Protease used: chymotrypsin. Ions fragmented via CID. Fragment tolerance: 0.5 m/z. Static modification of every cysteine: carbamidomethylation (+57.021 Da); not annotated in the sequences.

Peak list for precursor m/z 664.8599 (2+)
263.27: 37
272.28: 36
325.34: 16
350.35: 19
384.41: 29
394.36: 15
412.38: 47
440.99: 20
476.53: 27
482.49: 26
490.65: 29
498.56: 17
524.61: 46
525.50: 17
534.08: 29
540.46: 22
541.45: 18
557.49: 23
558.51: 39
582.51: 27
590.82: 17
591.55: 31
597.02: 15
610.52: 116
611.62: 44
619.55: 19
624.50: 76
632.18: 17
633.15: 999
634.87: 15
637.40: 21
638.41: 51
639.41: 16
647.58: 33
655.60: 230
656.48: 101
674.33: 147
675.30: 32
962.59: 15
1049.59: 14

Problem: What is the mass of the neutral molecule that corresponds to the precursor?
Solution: 1327.705 Da; that is (m/z − 1.00728) times 2.

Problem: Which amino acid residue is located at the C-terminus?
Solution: Methionine, M.

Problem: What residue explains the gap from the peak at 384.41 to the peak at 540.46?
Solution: That is a gap of 156.05, so it matches arginine (R) (residue mass 156.10).

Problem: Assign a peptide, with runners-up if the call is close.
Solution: KVRRDPQVSPM[+15.9949] (0.95)

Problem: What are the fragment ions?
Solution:
| m/z | ion |
|---|---|
| 263.27 | y2 |
| 384.41 | b3 |
| 540.46 | b4 |
| 582.51 | b10(2+) |
| 637.40 | b5-18 |
| 638.41 | b5-17 |
| 639.41 | b5-17 13C |
| 655.60 | b5 |
| 656.48 | b5 13C |
| 674.33 | y6 |
| 675.30 | y6 13C |

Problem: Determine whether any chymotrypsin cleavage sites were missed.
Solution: Missed cleavages: none.

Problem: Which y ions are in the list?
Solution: y2 and y6.

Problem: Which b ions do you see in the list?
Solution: b3, b4, b5 and b10.

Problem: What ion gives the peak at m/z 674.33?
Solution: m/z 674.33 is due to y6, that is, the last 6 residues (PQVSPM), charge 1+.